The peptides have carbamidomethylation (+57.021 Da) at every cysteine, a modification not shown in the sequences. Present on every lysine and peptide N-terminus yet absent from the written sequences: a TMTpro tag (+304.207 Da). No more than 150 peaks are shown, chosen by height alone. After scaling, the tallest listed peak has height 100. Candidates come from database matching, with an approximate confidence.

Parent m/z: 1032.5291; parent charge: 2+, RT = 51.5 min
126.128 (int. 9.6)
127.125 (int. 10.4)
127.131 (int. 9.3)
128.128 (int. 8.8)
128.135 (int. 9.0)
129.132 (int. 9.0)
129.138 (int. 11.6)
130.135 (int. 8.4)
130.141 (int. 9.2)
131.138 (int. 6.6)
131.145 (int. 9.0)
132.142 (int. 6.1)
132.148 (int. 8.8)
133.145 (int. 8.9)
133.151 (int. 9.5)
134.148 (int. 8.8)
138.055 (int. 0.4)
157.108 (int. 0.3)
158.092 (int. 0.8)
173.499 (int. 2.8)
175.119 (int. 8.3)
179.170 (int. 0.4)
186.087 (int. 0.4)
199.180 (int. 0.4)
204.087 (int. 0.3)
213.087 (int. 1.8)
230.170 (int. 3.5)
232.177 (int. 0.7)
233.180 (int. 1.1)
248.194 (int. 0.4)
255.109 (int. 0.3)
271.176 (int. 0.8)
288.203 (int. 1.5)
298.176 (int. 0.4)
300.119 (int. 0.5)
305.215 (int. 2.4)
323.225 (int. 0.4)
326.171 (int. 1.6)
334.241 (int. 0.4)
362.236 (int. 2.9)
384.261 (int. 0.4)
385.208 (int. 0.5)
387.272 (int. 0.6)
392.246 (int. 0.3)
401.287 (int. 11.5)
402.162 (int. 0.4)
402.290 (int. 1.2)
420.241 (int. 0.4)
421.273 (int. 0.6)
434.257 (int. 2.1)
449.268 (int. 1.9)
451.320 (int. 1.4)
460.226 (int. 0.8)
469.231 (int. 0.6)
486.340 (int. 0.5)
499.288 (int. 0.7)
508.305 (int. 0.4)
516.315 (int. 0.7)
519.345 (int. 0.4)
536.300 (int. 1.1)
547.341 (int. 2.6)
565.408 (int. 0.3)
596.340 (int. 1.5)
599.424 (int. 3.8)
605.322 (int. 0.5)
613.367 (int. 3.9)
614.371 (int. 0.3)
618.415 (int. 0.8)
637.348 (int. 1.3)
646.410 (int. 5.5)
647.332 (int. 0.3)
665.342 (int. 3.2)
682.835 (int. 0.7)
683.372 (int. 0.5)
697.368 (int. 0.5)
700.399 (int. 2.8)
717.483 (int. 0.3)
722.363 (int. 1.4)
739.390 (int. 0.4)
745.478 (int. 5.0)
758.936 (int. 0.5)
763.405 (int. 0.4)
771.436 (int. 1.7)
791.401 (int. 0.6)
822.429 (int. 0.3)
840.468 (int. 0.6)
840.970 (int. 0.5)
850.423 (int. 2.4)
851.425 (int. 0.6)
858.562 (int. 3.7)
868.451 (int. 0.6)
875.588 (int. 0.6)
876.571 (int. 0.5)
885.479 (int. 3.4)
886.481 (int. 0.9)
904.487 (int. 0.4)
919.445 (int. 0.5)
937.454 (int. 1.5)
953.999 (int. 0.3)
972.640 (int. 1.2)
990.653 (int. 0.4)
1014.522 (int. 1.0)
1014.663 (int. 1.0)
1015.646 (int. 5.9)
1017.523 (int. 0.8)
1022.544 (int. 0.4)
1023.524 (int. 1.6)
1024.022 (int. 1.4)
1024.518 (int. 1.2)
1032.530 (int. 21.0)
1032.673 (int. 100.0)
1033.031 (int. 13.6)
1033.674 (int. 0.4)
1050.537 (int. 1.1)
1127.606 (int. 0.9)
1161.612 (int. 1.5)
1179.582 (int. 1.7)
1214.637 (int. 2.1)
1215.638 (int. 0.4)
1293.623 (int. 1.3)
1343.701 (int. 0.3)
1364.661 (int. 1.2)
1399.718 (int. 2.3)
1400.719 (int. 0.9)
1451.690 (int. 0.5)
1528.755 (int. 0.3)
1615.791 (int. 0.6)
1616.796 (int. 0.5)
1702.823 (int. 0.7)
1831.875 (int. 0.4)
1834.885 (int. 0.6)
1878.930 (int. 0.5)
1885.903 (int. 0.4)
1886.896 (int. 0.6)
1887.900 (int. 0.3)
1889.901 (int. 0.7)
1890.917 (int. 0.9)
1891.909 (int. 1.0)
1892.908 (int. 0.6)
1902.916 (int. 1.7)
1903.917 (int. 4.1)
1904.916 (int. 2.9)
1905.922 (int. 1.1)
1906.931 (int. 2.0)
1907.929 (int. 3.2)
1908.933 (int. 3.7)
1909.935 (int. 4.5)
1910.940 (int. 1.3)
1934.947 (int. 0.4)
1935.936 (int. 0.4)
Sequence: GSSEGQSLENASPDILR, probability 0.99
Modified residues: only the fixed ones
Formula: C79[13C]7H143N23[15N]2O33
Theoretical neutral mass: 2063.0456 Da
Precursor mass error: -0.9 ppm
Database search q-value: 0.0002
Observed mass: 2063.044 Da
Order taken from the database: none
Marked peaks:
y1 175.12
y2 288.20
y3 401.29
y4 516.32
y5 613.37
y6 700.40
y7 771.44
y8 885.48
y9 1014.52
y10 1127.61
y11 1214.64
y13 1399.72
y14 1528.76
y15 1615.79
y16 1702.82
b1 362.24
b2 449.27
b3 536.30
b4 665.34
b5 722.36
b6 850.42
b7 937.45
b8 1050.54
b9 1179.58
b10 1293.62
b11 1364.66
b12 1451.69
y1-H2O 157.11
y1-NH3 158.09
y2-NH3 271.18
y3-NH3 384.26
y4-NH3 499.29
y5-NH3 596.34
y6-NH3 683.37
y8-NH3 868.45
b4-H2O 647.33
b7-H2O 919.45
a1 334.24
a2 421.27
a3 508.31
a4 637.35
a6 822.43
a8 1022.54
p-H2O^2 1023.52
p^2 1032.53
GQ internal 186.09
PD internal 213.09
SPD internal 300.12
PDI internal 326.17
SEGQ internal 402.16
intact tag 305.22
reporter 126.13
reporter 127.13
reporter 127.13
reporter 128.13
reporter 128.14
reporter 129.13
reporter 129.14
reporter 130.14
reporter 130.14
reporter 131.14
reporter 131.15
reporter 132.14
reporter 132.15
reporter 133.15
reporter 133.15
reporter 134.15
y3 isotope 402.29
y5 isotope 614.37
b6 isotope 851.43
y8 isotope 886.48
p-H2O^2 isotope 1024.02
p-H2O^2 2nd isotope 1024.52
p^2 isotope 1033.03
y11 isotope 1215.64
y13 isotope 1400.72
y15 isotope 1616.80

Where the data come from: The sample was prepared from Rattus norvegicus. Recorded for this sample: material: whole brain. Protein digestion was performed with trypsin. Spectra from Orbitrap Fusion, fragmentation method HCD.